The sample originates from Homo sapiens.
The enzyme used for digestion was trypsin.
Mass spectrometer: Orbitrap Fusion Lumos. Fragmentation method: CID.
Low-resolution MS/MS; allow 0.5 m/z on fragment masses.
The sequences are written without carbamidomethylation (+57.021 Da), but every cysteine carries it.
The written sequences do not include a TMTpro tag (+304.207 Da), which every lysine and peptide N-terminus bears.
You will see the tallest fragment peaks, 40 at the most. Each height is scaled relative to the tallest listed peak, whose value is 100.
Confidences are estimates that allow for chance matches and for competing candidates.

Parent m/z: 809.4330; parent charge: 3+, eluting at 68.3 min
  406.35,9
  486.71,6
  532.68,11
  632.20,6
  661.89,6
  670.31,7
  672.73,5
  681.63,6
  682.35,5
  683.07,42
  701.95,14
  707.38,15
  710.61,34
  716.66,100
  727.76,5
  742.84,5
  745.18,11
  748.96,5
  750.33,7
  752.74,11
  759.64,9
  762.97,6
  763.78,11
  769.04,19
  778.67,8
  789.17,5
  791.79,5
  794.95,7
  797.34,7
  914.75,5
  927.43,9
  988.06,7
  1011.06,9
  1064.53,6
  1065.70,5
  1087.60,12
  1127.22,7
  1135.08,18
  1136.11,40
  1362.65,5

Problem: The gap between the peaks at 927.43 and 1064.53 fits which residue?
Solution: Difference 137.10, in line with histidine (H) (residue mass 137.06).

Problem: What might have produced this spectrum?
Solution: TPELNLDQFHDKTPY
Match probability: 99%

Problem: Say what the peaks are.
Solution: b1 = 406.35, y6²⁺ = 532.68, b3 = 632.20, y8²⁺ = 670.31, b9-H2O²⁺ = 672.73, b12³⁺ = 683.07, b13³⁺ = 716.66, y9²⁺ = 727.76, b4 = 745.18, b10²⁺ = 750.33, y5 = 927.43, y14²⁺ = 1011.06, y6 = 1064.53, y6 iso1 = 1065.70, b7 = 1087.60, b9 = 1362.65

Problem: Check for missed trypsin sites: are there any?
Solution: 1, C-terminal to K12.

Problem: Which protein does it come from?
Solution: Calnexin (CANX, P27824), residues 171 to 185.

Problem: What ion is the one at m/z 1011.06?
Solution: m/z 1011.06 is assigned as y14²⁺, that is, the last 14 residues (PELNLDQFHDKTPY), charge 2+.